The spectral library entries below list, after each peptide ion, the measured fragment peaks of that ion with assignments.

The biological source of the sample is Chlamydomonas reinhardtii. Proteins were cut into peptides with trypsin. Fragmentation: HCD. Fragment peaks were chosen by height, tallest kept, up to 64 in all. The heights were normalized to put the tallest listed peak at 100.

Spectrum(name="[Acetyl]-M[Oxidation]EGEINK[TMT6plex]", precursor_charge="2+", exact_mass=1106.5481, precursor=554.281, ms2={110.071: 7, 112.087: 2, 136.075: 2, 158.092: 2, 162.057: (5, "a1"), 169.060: 6, 173.149: 5, 175.118: 10, 175.155: 5, 176.159: 5, 187.071: 9, 188.159: 6, 190.052: (47, "b1"), 197.127: 2, 227.102: 2, 230.169: (100, "cleaved tag"), 230.181: 2, 248.180: 4, 255.096: (7, "b2-CH4SO"), 270.108: 3, 272.171: 4, 298.102: (11, "internal EGE-H2O"), 312.117: (3, "b3-CH4SO"), 313.243: 2, 315.259: 9, 316.112: (6, "internal EGE"), 319.095: (5, "b2"), 330.268: 2, 343.253: 11, 365.180: 3, 376.116: (7, "b3"), 376.274: (37, "y1"), 444.300: 2, 472.295: 9, 473.295: (12, "y2-NH3"), 490.317: (52, "y2"), 505.316: 7, 506.319: 10, 545.324: 5, 601.340: 2, 602.341: 8, 603.400: (26, "y3"), 634.359: 2, 635.363: 7, 703.387: 3, 731.384: 6, 732.384: 6, 732.444: (5, "y4"), 749.395: 7, 750.395: 9, 763.402: 2, 764.402: 12, 765.405: 12, 789.465: (11, "y5"), 793.395: 2, 877.485: 4, 878.490: 15, 918.506: (7, "y6"), 931.504: 2, 932.504: 10, 948.526: 5, 949.524: 26, 950.424: 2, 950.525: 62})
Assignment confidence: 0.99

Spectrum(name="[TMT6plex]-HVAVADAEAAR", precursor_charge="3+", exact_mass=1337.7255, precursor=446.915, ms2={110.071: (5, "imm H"), 112.087: (6, "imm R-NH3"), 114.066: 3, 115.087: (5, "internal AA-CO"), 116.070: 3, 136.075: 6, 141.066: 4, 143.081: (3, "internal AA"), 143.118: (10, "internal VA-CO"), 146.063: 3, 149.023: 3, 158.092: (15, "y1-NH3"), 159.076: (7, "internal AD-CO"), 162.091: 7, 167.055: 3, 170.120: 5, 171.112: (6, "internal VA"), 173.092: (3, "internal AE-CO"), 173.149: 4, 175.119: (38, "y1"), 175.156: 3, 176.159: 3, 184.118: (9, "b1++"), 187.071: (9, "internal AD"), 201.087: (7, "internal AE"), 213.086: 3, 216.135: 2, 219.654: 7, 229.129: (8, "y2-NH3"), 229.166: 3, 230.170: (34, "cleaved tag"), 233.128: 13, 233.652: (21, "b2++"), 246.155: (5, "y2"), 255.173: 5, 258.107: (5, "internal ADA"), 269.170: (22, "b3++"), 272.123: (7, "internal AEA"), 300.166: (7, "y3-NH3"), 304.707: 3, 316.113: (7, "internal DAE"), 317.192: (19, "y3"), 318.704: (3, "b4++"), 339.233: (13, "a1"), 359.028: 3, 361.025: 10, 365.226: 5, 367.228: (100, "b1"), 369.139: 3, 376.275: 10, 379.223: 2, 387.150: (6, "internal ADAE"), 428.225: (3, "y4-H2O"), 438.302: (5, "a2"), 458.187: 2, 466.296: (44, "b2"), 490.317: 3, 517.272: (33, "y5"), 537.333: (47, "b3"), 632.298: (21, "y6"), 633.375: 5, 636.399: (4, "b4"), 703.335: (20, "y7"), 802.401: (5, "y8")})
Assignment confidence: 0.99

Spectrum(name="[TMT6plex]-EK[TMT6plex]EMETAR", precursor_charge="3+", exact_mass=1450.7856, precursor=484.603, ms2={112.087: (13, "imm R-NH3"), 113.071: 4, 114.066: 5, 115.086: 9, 116.070: 11, 145.097: (4, "internal TA-CO"), 157.108: (4, "y1-H2O"), 158.092: (23, "y1-NH3"), 173.091: (5, "internal TA"), 175.118: (78, "y1"), 176.159: 3, 188.159: 5, 229.128: (8, "y2-NH3"), 230.169: (35, "cleaved tag"), 246.155: (7, "y2"), 330.176: (5, "y3-NH3"), 331.217: (8, "a1"), 344.740: 7, 347.202: (28, "y3"), 358.737: (6, "b2++"), 359.211: (11, "b1"), 409.261: 15, 423.259: (40, "b3++"), 469.925: 8, 474.781: 7, 476.244: (7, "y4"), 478.597: (5, "precursor-H2O+++"), 487.308: (4, "internal K[TMT6plex]E"), 488.779: (30, "b4++"), 539.302: 30, 547.295: (18, "y7++"), 552.798: 5, 553.300: (70, "b5++"), 580.819: 4, 581.809: 14, 589.827: 25, 594.818: (18, "b6-H2O++"), 603.324: 5, 603.823: (34, "b6++"), 607.285: (19, "y5"), 611.816: 18, 625.346: 7, 626.324: 5, 638.822: 10, 639.330: 16, 647.334: 41, 647.835: 100, 688.385: 6, 736.326: (8, "y6"), 936.460: 4, 948.468: 8, 950.477: 4, 1049.515: 4, 1065.501: 4, 1118.514: 4, 1119.520: 4, 1120.523: 7, 1124.531: 4, 1135.538: 15, 1137.538: 30, 1139.537: 11, 1140.557: 4, 1141.556: 19, 1143.549: 12})
Assignment confidence: 0.99